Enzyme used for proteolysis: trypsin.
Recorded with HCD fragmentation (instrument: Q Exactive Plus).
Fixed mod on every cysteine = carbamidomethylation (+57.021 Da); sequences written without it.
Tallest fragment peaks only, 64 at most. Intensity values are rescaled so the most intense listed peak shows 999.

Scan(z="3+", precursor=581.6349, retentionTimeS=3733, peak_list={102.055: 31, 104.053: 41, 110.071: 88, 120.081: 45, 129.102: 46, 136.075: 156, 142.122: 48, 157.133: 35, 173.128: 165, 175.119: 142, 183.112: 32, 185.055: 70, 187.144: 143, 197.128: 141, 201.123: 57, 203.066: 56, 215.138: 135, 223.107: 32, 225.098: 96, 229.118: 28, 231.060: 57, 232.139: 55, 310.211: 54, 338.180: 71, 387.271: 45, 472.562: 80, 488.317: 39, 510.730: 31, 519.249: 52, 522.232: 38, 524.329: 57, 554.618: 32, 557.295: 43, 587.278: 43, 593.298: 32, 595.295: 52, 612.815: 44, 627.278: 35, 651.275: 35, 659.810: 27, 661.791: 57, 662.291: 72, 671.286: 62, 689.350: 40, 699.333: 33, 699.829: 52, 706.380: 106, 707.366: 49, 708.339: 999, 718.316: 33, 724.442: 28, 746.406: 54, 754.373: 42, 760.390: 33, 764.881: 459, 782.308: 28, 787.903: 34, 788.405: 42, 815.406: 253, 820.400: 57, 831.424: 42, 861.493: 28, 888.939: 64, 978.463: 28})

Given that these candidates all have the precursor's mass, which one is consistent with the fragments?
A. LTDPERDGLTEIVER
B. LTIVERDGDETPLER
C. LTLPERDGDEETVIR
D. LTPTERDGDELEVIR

Choice C, LTLPERDGDEETVIR. The number of matched b and y ions is 6 for A, 5 for B, 10 for C and 5 for D.

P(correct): 0.99
Peak assignments:
| m/z | ion |
|---|---|
| 102.06 | E immonium |
| 173.13 | internal TV-CO |
| 175.12 | y1 |
| 183.11 | internal TV-H2O |
| 187.14 | a2 |
| 197.13 | b2-H2O |
| 201.12 | internal TV |
| 215.14 | b2 |
| 310.21 | b3-H2O |
| 387.27 | y3 |
| 472.56 | y12^3+ |
| 488.32 | y4 |
| 595.30 | y10^2+ |
| 659.81 | y11^2+ |
| 699.33 | y12-H2O^2+ |
| 699.83 | y12-NH3^2+ |
| 708.34 | y12^2+ |
| 746.41 | y6 |
| 764.88 | y13^2+ |
| 815.41 | y14^2+ |